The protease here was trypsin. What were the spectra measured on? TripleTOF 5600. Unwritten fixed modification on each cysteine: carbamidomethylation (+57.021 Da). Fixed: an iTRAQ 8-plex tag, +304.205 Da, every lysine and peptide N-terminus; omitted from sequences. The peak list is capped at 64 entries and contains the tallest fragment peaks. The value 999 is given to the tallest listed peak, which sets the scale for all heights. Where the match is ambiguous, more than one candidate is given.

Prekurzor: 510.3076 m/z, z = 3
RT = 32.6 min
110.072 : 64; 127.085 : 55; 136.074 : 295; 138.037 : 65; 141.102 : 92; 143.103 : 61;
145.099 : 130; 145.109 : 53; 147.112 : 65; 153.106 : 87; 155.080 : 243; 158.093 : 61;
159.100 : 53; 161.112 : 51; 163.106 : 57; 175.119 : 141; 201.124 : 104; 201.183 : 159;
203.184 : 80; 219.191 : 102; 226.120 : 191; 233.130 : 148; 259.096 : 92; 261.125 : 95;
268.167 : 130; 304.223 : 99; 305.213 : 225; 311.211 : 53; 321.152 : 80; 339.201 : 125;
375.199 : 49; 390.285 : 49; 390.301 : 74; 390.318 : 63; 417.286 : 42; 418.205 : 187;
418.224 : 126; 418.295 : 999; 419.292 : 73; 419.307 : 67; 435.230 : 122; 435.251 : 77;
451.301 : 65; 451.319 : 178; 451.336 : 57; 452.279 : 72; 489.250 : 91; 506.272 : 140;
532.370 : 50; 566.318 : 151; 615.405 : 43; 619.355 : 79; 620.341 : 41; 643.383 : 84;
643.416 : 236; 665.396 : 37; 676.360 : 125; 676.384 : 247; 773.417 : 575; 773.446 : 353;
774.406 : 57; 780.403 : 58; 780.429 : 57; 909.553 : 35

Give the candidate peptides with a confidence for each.
LPQLPGIAPYR
Probability correct: 0.99

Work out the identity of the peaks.
418.295 b1
773.417 y7
136.074 Imm-Y
676.384 y6
155.080 internal PG
643.416 b3
305.213 tag ion
226.120 internal PQ
418.205 y3-17
233.130 internal PY-28
175.119 y1
506.272 y4
268.167 internal LPG
339.201 internal PQL
435.230 y3
261.125 internal PY
489.250 y4-17
321.152 y2-17
619.355 y5
435.251 y8-17^2
390.301 a1
158.093 y1-17
127.085 internal PG-28
615.405 a3

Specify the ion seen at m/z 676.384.
The peak at m/z 676.384 is the ion y6, which here means the last 6 residues (GIAPYR), charge 1+.

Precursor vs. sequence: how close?
Error -4.6 ppm vs. calculated m/z 510.3099.

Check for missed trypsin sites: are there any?
Missed sites: 0.